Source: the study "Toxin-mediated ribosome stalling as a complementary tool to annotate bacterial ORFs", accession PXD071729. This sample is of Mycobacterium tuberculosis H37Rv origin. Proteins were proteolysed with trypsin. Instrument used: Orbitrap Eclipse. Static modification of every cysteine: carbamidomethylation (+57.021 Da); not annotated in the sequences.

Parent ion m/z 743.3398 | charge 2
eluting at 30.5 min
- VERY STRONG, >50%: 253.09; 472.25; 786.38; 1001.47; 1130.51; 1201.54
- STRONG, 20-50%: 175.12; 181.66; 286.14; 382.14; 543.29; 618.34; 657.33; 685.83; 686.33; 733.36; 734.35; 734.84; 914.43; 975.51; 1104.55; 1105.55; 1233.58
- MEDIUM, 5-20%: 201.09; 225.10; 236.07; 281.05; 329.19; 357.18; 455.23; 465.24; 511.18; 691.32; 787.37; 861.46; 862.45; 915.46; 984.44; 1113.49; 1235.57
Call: DHEENKDAFAGPR
Confidence: secure, 99%
Modified residues: none; Elemental formula: C62H92N20O23; Theoretical neutral mass: 1484.6644 Da; Precursor mass error: +0.4 ppm; Matched intensity: 42%; Cleavages seen: 9 of 12; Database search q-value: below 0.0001; Organism: Mycobacterium tuberculosis; Order not fixed by the main ion series: A8-A10, G11-P12
Assigned peaks:
ion	m/z
b2	253.09
y11	1233.58
b3	382.14
y12++ 13C	686.33
y12++	685.83
y10 13C	1105.55
y7	733.36
y9	975.51
y6	618.34
y10	1104.55
prec-NH3++	734.84
y1	175.12
a2	225.10
y8	861.46
y3	329.19
b4	511.18
Likely co-fragmented peptide: ADVAESQENAPAER, 2+, precursor 743.84. Ions: b3 286.14, b4 357.18, y4 472.25, y5 543.29, y6 657.33, y7 786.38, y8 914.43, y9 1001.47, y10 1130.51, y11 1201.54